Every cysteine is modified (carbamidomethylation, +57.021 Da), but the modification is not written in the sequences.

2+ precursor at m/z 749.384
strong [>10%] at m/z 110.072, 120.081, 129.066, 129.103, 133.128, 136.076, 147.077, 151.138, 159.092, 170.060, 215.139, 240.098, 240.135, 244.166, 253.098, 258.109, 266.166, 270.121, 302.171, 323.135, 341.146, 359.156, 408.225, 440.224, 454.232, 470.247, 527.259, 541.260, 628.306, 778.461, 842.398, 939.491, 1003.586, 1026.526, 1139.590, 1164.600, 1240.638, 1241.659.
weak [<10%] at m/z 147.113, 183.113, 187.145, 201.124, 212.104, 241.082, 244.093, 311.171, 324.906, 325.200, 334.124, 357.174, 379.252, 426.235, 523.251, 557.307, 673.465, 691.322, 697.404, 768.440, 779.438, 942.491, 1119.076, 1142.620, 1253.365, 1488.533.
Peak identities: y2 270.121, y4 440.224, y5 527.259, y6 628.306, y9 939.491, y9²⁺ 470.247, y10 1026.526, y11 1139.590, y12 1240.638, b2 258.109, b3 359.156, y2-NH3 253.098, b2-H2O 240.098, b2-NH3 241.082, b3-H2O 341.146, b4-H2O 454.232, b5-H2O 541.260, int LS-H2O 183.113, int TL-CO 187.145, int LS 201.124, int TL 215.139, int TLS 302.171, immonium H 110.072
Best candidate: EQTLSPTITSGLHN (99%)
Mods: none; Explained intensity: 54%; Bonds covered: 8 of 13; Protein match: Protein transport protein Sec31A (SEC31A, O94979); Organism: Homo sapiens; Observed mass: 1496.753 Da; Residues the ladder does not order: E1-Q2, P6-I8, G11-L12, H13-N14

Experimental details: Organism: Homo sapiens. Sample details: material: cultured cells; fraction: HILIC fraction 11. These are HCD spectra.